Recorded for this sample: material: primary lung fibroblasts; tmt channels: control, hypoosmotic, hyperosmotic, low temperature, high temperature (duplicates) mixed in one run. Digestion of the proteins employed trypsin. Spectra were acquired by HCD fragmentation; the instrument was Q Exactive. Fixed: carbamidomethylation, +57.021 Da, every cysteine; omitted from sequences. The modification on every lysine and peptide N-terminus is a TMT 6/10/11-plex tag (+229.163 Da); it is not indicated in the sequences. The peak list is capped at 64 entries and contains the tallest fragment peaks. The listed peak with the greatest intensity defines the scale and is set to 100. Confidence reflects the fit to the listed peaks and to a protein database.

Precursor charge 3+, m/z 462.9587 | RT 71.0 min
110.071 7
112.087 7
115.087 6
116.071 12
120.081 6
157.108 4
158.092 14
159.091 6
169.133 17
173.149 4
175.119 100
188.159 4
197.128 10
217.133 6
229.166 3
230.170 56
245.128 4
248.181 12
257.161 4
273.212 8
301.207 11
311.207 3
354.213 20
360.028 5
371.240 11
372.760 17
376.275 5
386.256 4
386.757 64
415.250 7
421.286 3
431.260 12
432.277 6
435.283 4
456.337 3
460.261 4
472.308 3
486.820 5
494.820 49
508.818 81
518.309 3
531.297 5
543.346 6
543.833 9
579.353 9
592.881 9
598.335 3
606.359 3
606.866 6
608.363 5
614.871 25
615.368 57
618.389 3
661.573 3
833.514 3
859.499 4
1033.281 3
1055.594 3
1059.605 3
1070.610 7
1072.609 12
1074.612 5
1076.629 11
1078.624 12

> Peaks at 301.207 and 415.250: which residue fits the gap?
For a gap of 114.043, the match is asparagine (N), with residue mass 114.043.

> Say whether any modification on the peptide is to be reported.
The answer is no.

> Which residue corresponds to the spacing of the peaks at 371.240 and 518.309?
The separation is 147.069, consistent with phenylalanine (F) at residue mass 147.068.

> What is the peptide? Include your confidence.
ANKPFPVR
Estimated confidence: secure
Close rivals: n/a

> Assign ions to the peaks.
Imm-R-NH3	112.087
Imm-F	120.081
y1-H2O+	157.108
y1-NH3+	158.092
int. PV-CO	169.133
y1+	175.119
int. PV	197.128
int. PF-CO	217.133
cleaved tag	230.170
int. PF	245.128
y2-NH3+	257.161
a1+	273.212
b1+	301.207
y3-NH3+	354.213
y3+	371.240
b3++	386.757
b2+	415.250
b4++	435.283
int. NK	472.308
b5++	508.818
y4+	518.309
y7++	543.833
y5-NH3+	598.335

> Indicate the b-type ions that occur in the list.
b1, b2, b3, b4 and b5.

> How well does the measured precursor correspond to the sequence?
The error is -0.5 ppm, given a calculated m/z of 462.9589.

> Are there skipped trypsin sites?
Missed cleavages: none.